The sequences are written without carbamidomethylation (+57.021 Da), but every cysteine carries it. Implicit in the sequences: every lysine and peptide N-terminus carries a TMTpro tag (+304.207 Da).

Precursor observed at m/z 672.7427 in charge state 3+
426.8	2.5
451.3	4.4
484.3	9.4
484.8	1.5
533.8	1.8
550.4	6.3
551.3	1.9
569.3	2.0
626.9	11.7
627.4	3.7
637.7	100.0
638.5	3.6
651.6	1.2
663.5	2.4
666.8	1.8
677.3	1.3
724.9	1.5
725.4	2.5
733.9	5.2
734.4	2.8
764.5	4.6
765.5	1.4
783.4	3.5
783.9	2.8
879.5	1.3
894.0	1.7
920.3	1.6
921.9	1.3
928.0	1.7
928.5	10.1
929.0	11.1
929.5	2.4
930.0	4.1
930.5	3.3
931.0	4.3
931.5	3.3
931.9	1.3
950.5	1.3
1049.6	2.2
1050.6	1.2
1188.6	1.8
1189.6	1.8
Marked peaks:
626.9	b6^2
484.3	b3^2
550.4	y2
733.9	b8^2
764.5	y4
451.3	y1
783.4	b9^2
426.8	b2^2
663.5	y3
569.3	b5^2
551.3	y2 13C
765.5	y4 13C
Top hit: KDDVADTIVK [0.99]
PTMs: only the fixed ones
Chemical formula: C71[13C]21H157N15[15N]6O27
Precursor error: -1.1 ppm
Share of listed intensity explained: 23%
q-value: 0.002
Source protein: L-arabinose-binding periplasmic protein AraF (KY5_6183, A0A291QHL6)
Position in protein: 332-341
Species: Streptomyces formicae
Observed mass: 2015.206 Da
Termini: one end was not made by the enzyme

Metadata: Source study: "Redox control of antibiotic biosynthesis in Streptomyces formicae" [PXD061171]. The sample originates from Streptomyces formicae. Experimental condition: material: whole-cell biomass; medium: SFM agar; time: 5 days growth. Protease used: trypsin. Fragmentation was carried out by CID, with Orbitrap Eclipse as the instrument. Fragment m/z values are accurate only to about 0.5.